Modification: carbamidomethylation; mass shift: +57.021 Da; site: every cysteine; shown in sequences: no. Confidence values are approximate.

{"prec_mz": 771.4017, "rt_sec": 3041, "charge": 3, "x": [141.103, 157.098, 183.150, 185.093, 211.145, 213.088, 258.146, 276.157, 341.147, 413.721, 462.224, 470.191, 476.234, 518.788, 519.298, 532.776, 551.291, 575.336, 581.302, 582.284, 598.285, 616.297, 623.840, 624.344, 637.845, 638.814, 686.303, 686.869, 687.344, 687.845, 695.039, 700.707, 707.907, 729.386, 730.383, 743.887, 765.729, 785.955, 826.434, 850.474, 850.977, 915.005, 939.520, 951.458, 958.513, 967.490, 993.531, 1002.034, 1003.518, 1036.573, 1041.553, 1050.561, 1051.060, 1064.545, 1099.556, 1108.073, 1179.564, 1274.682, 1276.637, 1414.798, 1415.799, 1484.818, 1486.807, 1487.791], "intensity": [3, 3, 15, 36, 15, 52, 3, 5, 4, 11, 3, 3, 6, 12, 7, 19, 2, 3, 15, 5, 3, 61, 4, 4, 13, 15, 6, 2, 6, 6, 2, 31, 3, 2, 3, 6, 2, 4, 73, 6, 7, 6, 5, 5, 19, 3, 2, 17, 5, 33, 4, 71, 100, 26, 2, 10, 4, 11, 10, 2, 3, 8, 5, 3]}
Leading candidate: PDPSSEERPPALPLPLPGGEEK
How sure: 0.99
PTMs: none
Elemental formula: C102H162N26O35
Calculated mass: 2311.1696 Da
Precursor mass error: +5.9 ppm
Cleavages seen: 16 of 21
Source protein: Synaptotagmin-3 (SYT3, Q9BQG1)
Taxon: Homo sapiens
Precursor neutral mass: 2311.183 Da
Ions assigned:
- 276.157: y2
- 462.224: y4
- 616.297: y6
- 729.386: y7
- 826.434: y8
- 413.721: y8++
- 939.520: y9
- 1036.573: y10
- 518.788: y10++
- 575.336: y11++
- 1414.798: y14
- 707.907: y14++
- 785.955: y15++
- 850.474: y16++
- 915.005: y17++
- 958.513: y18++
- 1002.034: y19++
- 1050.561: y20++
- 700.707: y20+++
- 1108.073: y21++
- 213.088: b2
- 1276.637: b12
- 638.814: b12++
- 687.344: b13++
- 743.887: b14++
- 258.146: y2-H2O
- 598.285: y6-H2O
- 993.531: y19-NH3++
- 1041.553: y20-H2O++
- 1099.556: y21-NH3++
- 185.093: a2
- 765.729: p-NH3+++
- 183.150: internal-LP-CO
- 211.145: internal-LP
- 341.147: internal-PGGE
- 470.191: internal-PGGEE
- 687.845: b13++ iso1
- 850.977: y16++ iso1
- 1051.060: y20++ iso1
- 1415.799: y14 iso1

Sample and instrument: Source organism: Homo sapiens. Fragmentation by HCD.